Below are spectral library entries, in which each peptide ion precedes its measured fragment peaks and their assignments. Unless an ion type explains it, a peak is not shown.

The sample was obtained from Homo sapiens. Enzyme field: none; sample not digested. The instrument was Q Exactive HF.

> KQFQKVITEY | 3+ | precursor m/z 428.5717
759.454 [11] (b6)
731.459 [5] (a6)
660.385 [10] (b5)
532.291 [5] (b4)
515.263 [7] (b4-NH3)
404.230 [3] (b3)
293.114 [14] (y2-H2O)
257.161 [6] (b2)
240.135 [8] (b2-NH3)
239.151 [5] (b2-H2O)
182.082 [93] (y1)
136.076 [100] (immonium Y)
120.081 [6] (immonium F)
102.056 [12] (immonium E)
101.072 [5] (immonium Q)
P(correct): 0.99